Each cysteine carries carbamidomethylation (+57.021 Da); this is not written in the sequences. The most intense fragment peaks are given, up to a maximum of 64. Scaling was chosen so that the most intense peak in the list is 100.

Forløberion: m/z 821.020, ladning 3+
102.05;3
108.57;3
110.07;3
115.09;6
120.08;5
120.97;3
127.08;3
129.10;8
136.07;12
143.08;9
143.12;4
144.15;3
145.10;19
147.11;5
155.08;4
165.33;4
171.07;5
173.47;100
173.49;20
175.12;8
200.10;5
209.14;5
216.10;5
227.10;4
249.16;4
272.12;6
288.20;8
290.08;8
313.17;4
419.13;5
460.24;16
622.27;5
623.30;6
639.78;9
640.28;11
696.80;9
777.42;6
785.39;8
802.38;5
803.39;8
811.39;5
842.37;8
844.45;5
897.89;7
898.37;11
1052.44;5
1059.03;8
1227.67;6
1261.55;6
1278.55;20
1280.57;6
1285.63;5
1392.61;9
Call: AAECFAQAGYNPEYEHYPSEK
Probability correct: 90%
Theoretical neutral mass: 2460.0328 Da
Intensity explained: 29%
Bond coverage: 8 of 20
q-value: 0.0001
Organism: Labeo rohita
Measured neutral mass: 2460.038 Da
Residues whose order the peaks leave open: C4-Q7, A8-Y10, P12-H16, P18-E20
Ions assigned:
147.11	y1
460.24	y4
623.30	y5
1278.55	y10
639.78	y10^2+
696.80	y11^2+
842.37	y14^2+
143.08	b2
272.12	b3
129.10	y1-H2O
115.09	a2
102.05	immonium E
110.07	immonium H
120.08	immonium F
136.07	immonium Y
640.28	y10^2+ iso1

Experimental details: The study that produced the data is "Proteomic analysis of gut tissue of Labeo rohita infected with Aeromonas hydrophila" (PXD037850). Sampled organism(s): Labeo rohita. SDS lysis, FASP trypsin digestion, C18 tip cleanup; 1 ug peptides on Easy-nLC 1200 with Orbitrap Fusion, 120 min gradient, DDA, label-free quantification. Sample conditions: material: intestine tissue; treatment: vehicle (PBS injection); time: 48 hours post infection. Proteins were digested with trypsin. The measurements used Orbitrap Fusion as the mass spectrometer and HCD for fragmentation.